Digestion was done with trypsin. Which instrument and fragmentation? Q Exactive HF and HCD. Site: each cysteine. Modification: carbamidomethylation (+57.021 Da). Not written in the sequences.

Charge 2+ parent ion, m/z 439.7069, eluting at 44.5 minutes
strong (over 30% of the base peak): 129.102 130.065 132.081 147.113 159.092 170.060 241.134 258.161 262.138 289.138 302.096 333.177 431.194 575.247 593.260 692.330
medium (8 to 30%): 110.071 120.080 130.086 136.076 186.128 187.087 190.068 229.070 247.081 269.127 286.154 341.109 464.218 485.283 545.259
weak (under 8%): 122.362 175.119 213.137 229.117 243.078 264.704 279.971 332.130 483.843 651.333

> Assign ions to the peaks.
129.102 is y1-H2O, 130.086 is y1-NH3, 147.113 is y1, 159.092 is imm(W), 229.117 is int VE, 258.161 is a2, 262.138 is y2, 286.154 is b2, 332.130 is int EMA, 333.177 is y3, 431.194 is parent-NH3(2+), 464.218 is y4, 575.247 is y5-H2O, 593.260 is y5, 692.330 is y6

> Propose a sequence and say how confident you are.
WVEMADK
Estimated probability: 0.99

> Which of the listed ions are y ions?
y1, y2, y3, y4, y5 and y6.

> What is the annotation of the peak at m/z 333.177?
The ion observed at m/z 333.177 is y3. It represents the last 3 residues (ADK), charge 1+.

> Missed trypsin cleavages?
Missed cleavages: none.